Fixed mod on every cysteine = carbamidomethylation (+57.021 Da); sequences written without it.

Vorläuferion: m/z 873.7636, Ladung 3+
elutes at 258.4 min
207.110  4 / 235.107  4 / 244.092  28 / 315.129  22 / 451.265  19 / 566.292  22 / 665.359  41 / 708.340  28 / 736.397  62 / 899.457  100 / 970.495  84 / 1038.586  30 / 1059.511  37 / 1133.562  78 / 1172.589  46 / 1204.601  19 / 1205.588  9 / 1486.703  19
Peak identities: 451.265 y3 +LYR, 566.292 y4 +D, 665.359 y5 +V, 736.397 y6 +A, 899.457 y7 +Y, 970.495 y8 +A, 1133.562 y9 +Y, 1204.601 y10 +A, 1059.511 b9, 1172.589 b10 +I, 708.340 b12++ +NE, 1486.703 b13 +A, 207.110 int. AY-CO, 235.107 int. AY, 244.092 int. NE, 315.129 int. NEA
Rank 1: VDMLDRESLINEAYAYAVDLYR
Confidence: fairly confident
Could also be: none
Mods: none
Chemical formula: C116H179N29O38S
Monoisotopic mass: 2618.2687 Da
Error: +0.1 ppm
Explained intensity: 94%
Bonds covered: 10 of 21
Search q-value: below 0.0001
Species: Pseudomonas putida

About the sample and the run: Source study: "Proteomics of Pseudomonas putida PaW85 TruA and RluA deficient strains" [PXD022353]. The analysed material came from Pseudomonas putida KT2440. The sample: strain: PaW85 (KT2440 isogenic); material: whole cells; genotype: truA deletion; medium: M9 glucose + casamino acids; time: mid-log phase. Proteolytic enzyme: trypsin. Acquisition was done on LTQ Orbitrap XL.